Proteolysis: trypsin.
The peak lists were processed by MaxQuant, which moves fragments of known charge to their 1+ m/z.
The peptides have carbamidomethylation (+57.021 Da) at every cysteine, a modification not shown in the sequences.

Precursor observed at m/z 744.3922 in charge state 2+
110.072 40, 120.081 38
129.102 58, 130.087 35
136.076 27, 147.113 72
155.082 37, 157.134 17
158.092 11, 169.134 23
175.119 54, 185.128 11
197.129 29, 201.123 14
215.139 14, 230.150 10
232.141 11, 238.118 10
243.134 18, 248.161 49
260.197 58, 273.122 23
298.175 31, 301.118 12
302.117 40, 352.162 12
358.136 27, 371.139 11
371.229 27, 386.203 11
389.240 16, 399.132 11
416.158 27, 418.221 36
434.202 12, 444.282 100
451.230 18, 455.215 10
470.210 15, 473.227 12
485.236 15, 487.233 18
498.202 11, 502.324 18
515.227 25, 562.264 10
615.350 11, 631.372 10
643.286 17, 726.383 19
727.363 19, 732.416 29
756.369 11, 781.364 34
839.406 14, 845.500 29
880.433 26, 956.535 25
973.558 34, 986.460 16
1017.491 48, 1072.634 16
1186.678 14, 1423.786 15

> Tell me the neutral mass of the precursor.
Using (m/z − 1.00728) × 2, the mass is 1486.770 Da.

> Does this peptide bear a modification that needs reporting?
Yes; oxidation on M3.

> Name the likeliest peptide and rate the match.
PGM(+15.99)NVQLTEIEIK
Confidence: 0.98
Not ruled out: none

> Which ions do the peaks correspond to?
129.10: y1-H2O; 130.09: y1-NH3; 147.11: y1; 155.08: b2; 238.12: b3-CH4SO; 260.20: y2; 302.12: b3; 352.16: b4-CH4SO; 371.23: y3-H2O; 389.24: y3; 399.13: b4-NH3; 416.16: b4; 451.23: b5-CH4SO; 473.23: int(TEIE); 487.23: a5; 498.20: b5-NH3; 502.32: y4; 515.23: b5; 631.37: y5; 643.29: b6; 732.42: y6; 756.37: b7; 839.41: b8-H2O; 845.50: y7; 956.54: y8-NH3; 973.56: y8; 986.46: b9; 1072.63: y9; 1186.68: y10

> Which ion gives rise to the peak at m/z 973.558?
The m/z 973.558 peak is y8, meaning the last 8 residues (QLTEIEIK), charge 1+.